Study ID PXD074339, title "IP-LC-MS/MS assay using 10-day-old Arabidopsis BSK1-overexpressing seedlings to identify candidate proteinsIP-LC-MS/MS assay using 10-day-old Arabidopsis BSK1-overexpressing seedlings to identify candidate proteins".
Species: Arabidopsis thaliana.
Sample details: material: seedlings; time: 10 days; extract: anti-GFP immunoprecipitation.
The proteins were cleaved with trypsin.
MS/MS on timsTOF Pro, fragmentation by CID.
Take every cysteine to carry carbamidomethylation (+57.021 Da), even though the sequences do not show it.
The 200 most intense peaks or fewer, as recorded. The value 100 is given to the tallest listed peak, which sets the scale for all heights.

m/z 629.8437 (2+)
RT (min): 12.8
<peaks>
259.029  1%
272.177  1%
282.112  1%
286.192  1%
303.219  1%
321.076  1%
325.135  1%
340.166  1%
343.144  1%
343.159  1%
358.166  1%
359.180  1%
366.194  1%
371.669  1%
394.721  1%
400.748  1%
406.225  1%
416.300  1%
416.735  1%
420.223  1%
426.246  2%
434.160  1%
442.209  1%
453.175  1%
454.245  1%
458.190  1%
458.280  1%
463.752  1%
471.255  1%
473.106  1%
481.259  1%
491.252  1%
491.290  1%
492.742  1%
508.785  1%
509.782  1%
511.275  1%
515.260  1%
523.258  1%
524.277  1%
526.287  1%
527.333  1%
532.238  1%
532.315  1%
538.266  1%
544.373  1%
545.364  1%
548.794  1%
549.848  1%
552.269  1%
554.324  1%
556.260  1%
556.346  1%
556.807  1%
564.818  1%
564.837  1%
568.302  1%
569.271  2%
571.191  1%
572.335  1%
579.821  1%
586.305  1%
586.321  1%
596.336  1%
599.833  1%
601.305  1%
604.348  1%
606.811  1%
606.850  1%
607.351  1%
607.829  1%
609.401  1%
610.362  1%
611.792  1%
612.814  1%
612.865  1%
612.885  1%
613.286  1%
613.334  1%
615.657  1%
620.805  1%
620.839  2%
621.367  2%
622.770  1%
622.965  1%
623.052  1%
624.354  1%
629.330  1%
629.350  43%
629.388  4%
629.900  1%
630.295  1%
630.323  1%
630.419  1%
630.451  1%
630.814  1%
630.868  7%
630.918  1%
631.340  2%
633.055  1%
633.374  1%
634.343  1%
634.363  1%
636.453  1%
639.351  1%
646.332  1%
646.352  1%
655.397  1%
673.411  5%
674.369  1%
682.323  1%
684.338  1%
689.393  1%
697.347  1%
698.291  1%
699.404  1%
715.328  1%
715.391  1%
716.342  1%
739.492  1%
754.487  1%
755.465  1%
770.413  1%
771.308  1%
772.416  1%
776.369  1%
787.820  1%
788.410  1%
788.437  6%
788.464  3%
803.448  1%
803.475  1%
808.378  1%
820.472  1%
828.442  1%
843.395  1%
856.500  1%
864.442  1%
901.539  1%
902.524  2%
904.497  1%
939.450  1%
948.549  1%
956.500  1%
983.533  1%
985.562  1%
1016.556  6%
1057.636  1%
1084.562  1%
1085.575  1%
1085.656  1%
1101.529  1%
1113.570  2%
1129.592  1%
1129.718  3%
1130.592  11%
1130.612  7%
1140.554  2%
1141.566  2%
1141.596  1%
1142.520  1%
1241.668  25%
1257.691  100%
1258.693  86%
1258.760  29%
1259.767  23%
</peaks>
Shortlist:
1) KNDLDEQIKR (prob. 0.90)
Calculated mass: 1257.6677 Da
Mass error: +4.1 ppm
Bonds covered: 9 of 9
Precursor neutral mass: 1257.673 Da
Ion assignments: 286.192 = y2-NH3, 303.219 = y2, 340.166 = b3-H2O, 358.166 = b6++, 394.721 = y6++, 416.300 = y3, 454.245 = b4-NH3, 471.255 = b4, 508.785 = y8++, 527.333 = y4-NH3, 544.373 = y4, 569.271 = b5-NH3, 620.839 = precursor-H2O++, 655.397 = y5-H2O, 673.411 = y5, 715.328 = b6, 770.413 = y6-H2O, 788.437 = y6, 843.395 = b7, 901.539 = y7, 939.450 = b8-NH3, 956.500 = b8, 1016.556 = y8, 1084.562 = b9, 1113.570 = y9-NH3, 1130.592 = y9, 1258.693 = precursor